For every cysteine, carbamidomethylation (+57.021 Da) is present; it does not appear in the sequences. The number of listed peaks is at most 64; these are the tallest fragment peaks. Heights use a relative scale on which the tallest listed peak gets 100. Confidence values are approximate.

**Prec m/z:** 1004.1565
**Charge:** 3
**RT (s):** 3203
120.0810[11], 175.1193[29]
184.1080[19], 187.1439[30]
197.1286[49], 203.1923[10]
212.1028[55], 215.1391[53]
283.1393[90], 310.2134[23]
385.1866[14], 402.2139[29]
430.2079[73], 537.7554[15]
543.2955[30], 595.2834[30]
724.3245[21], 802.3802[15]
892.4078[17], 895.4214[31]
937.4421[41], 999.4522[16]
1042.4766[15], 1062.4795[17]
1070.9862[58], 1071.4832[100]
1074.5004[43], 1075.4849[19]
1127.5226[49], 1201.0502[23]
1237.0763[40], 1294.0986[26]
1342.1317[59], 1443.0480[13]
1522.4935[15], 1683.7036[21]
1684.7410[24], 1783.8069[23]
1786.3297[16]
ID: ITIPNAFIGSDVVDW[+31.9898]LYHNVEGFTDR
Confidence: 0.35
Alternative assignments: other (0.65)
Precursor neutral mass: 3009.448 Da
Ion assignments:
immonium F	120.0810
y1+	175.1193
internal PN-CO	184.1080
a2+	187.1439
b2-H2O+	197.1286
internal PN	212.1028
b2+	215.1391
internal PNA	283.1393
b3-H2O+	310.2134
internal PNAF	430.2079
y9++	537.7554
internal PNAFI	543.2955
y5+	595.2834
y6+	724.3245
y8+	937.4421
y17++	1042.4766
y18-NH3++	1062.4795
y18++	1070.9862
y18++ M+1	1071.4832
y9+	1074.5004
y19++	1127.5226
y20++	1201.0502
y23++	1342.1317

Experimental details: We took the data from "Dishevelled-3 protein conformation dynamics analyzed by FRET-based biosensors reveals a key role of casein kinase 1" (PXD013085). Sample species: Homo sapiens. The study examines how casein kinase 1 epsilon (CK1ε) controls the conformation of Dishevelled-3 (DVL3) in the Wnt pathway. For mass spectrometry, FLAG-DVL3 was overexpressed in HEK293 cells with or without the studied kinase, immunoprecipitated and gel-separated, and the DVL3 band was analysed for protein identification and phosphosites. Recorded for this sample: strain: HEK293; material: immunoprecipitated FLAG-DVL3 gel band from cells; genotype: FLAG-DVL3 overexpression; extract: TiO2 phosphopeptide enrichment; method: nanoLC-MS/MS DDA HCD, 65 min gradient. Digested with trypsin. Acquired with HCD fragmentation.